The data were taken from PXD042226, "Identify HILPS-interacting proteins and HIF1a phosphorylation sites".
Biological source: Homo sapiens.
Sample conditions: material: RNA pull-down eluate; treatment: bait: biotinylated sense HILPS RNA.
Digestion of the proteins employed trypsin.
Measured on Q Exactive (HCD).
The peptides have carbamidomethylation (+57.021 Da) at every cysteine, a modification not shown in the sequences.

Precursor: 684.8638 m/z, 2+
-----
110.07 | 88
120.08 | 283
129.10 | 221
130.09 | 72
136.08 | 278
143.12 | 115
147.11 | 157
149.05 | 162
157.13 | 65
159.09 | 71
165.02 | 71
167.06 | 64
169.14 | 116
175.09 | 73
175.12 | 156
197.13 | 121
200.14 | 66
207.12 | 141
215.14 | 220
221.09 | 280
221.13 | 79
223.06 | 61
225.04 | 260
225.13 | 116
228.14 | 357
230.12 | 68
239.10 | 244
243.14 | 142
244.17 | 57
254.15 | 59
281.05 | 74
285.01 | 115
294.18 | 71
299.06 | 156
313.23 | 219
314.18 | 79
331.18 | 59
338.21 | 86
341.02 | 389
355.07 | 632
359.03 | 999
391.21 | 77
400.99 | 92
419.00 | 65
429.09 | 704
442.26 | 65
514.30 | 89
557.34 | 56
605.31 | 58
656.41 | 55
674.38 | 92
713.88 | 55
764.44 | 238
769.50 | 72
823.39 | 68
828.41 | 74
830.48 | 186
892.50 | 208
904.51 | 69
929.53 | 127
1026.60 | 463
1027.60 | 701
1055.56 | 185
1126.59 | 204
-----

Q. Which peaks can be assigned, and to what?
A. y1 (175.12), y6 (764.44), y7 (892.50), y8 (1055.56), y9 (1126.59), b2 (243.14), b3 (314.18), b5 (605.31), b2-H2O (225.13), a2 (215.14), F immonium (120.08), Y immonium (136.08)

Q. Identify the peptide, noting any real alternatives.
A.
  ELAYQTFEVLR: 99%

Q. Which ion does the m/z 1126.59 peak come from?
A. The m/z 1126.59 peak is y9, meaning the last 9 residues (AYQTFEVLR), charge 1+.

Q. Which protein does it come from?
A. Probable ATP-dependent RNA helicase DDX10 (DDX10, Q13206), residues 152 to 162.